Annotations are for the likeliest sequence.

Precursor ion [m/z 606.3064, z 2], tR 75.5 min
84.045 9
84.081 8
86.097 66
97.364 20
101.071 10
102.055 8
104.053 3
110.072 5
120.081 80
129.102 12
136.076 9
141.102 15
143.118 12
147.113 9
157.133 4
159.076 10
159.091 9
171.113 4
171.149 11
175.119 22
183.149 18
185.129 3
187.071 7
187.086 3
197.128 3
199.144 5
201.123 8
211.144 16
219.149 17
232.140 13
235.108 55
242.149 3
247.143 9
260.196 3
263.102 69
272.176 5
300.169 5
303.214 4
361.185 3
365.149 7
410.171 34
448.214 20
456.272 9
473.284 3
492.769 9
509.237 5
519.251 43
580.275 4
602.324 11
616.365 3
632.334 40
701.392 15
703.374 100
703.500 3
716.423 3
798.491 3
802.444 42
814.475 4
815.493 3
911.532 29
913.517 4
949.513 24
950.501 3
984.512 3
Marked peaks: 175.12 -> y1 +R; 232.14 -> y2 +G; 361.19 -> y3 +E; 448.21 -> y4 +S; 519.25 -> y5 +A; 632.33 -> y6 +L; 703.37 -> y7 +A; 802.44 -> y8 +V; 949.51 -> y9 +F; 263.10 -> b2 +DF; 410.17 -> b3 +F; 509.24 -> b4 +V; 580.28 -> b5 +A; 235.11 -> a2; 143.12 -> internal-VA-28; 157.13 -> internal-AL-28; 159.08 -> internal-AS; 171.11 -> internal-VA; 185.13 -> internal-AL; 187.07 -> internal-EG; 219.15 -> internal-FV-28; 247.14 -> internal-FV; 84.05 -> immonium E-18; 86.10 -> immonium L/I; 102.06 -> immonium E; 120.08 -> immonium F
Candidate: DFFVALASEGR
Certainty: high
Not ruled out: none close
From protein: Alanine racemase (Pden_3689, A1B8B2)
Position in protein: 79-89
Protein's organism: Paracoccus denitrificans
Stretches of unproven order: D1-F2

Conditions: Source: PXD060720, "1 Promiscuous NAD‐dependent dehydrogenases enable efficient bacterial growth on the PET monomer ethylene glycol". Biological source: Paracoccus denitrificans SD1. Experimental condition: material: cells. Digestion enzyme: trypsin. Instrument used: Orbitrap Exploris 480. Fragmentation used: HCD.